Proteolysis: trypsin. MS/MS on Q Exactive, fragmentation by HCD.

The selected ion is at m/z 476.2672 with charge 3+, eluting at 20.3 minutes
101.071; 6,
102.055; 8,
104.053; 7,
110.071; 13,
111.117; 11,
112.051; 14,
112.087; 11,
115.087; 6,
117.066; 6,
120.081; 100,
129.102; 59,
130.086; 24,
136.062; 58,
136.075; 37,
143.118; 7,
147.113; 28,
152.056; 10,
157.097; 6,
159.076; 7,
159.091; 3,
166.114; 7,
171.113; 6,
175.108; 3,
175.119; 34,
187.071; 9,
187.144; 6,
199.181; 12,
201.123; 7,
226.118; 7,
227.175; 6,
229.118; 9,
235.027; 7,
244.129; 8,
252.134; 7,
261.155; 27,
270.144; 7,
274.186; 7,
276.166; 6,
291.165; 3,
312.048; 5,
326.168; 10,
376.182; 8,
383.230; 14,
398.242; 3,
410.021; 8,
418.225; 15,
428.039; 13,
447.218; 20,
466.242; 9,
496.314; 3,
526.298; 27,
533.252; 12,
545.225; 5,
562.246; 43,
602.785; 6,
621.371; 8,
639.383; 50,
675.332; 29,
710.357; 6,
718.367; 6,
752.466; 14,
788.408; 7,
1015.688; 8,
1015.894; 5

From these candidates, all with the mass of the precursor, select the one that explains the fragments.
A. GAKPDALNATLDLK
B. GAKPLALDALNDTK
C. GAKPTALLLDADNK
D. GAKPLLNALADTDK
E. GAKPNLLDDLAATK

GAKPTALLLDADNK, option C.

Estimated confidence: high
Assigned peaks: 147.113 y1 +K; 261.155 y2 +N; 376.182 y3 +D; 447.218 y4 +A; 562.246 y5 +D; 675.332 y6 +L; 788.408 y7 +L; 526.298 b6; 639.383 b7 +L; 752.466 b8 +L; 129.102 y1-18; 130.086 y1-17; 244.129 y2-17; 545.225 y5-17; 120.081 b3-18^2+; 621.371 b7-18; 101.071 a2; 159.076 int. DA-28; 187.071 int. DA; 199.181 int. LL-28; 201.123 int. LD-28; 227.175 int. LL; 229.118 int. LD; 252.134 int. PTA-18; 270.144 int. PTA; 383.230 int. PTAL; 398.242 int. AKPT; 496.314 int. PTALL